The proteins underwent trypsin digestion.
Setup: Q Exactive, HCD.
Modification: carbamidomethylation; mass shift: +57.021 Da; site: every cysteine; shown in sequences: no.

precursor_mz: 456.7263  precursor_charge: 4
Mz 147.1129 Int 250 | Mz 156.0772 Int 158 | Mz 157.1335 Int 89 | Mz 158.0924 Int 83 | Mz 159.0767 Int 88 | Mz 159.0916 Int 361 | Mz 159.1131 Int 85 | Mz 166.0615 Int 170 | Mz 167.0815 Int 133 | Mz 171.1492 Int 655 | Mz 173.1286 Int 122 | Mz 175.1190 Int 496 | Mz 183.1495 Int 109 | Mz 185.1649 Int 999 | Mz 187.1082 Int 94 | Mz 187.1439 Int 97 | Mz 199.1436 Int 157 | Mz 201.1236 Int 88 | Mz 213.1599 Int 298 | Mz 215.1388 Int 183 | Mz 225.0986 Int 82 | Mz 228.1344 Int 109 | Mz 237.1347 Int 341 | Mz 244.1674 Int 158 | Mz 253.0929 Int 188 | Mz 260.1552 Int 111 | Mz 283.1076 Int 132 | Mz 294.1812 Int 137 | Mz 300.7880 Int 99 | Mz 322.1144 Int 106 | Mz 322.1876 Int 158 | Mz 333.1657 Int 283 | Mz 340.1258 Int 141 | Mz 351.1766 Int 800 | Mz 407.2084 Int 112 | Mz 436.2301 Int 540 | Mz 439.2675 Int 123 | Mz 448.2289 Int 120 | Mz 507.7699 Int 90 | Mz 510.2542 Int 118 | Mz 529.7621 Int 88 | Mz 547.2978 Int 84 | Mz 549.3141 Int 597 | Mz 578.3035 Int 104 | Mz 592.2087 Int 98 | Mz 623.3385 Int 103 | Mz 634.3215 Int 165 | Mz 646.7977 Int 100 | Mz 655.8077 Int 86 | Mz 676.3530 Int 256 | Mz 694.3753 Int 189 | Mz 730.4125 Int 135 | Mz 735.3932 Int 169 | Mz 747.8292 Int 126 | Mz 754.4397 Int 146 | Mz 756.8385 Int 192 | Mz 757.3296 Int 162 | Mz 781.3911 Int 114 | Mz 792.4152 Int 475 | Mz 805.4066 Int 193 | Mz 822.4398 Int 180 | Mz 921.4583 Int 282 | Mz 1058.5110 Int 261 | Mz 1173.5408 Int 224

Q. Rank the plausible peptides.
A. IVVSDHN[Deamidated]HEGWLNFR 98%

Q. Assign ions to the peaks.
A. 158.0924: y1-NH3, 159.0916: W immonium, 159.1131: internal VS-CO, 171.1492: internal VV-CO, 175.1190: y1, 185.1649: a2, 187.1082: internal VS, 199.1436: internal VV, 213.1599: b2, 225.0986: internal DH-CO, 228.1344: internal LN, 253.0929: internal DH, 322.1144: internal SDH-H2O, 322.1876: y2, 340.1258: internal SDH, 436.2301: y3, 529.7621: y8++, 549.3141: y4, 646.7977: y10-H2O++, 655.8077: y10++, 735.3932: y5, 747.8292: y12-H2O++, 756.8385: y12++, 792.4152: y6, 921.4583: y7, 1058.5110: y8, 1173.5408: y9

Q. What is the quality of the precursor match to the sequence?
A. From the calculated m/z, 456.7260, an error of +0.6 ppm follows.

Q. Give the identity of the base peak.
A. The ion observed at m/z 185.1649 is a2. It represents the first 2 residues (IV), charge 1+, minus CO.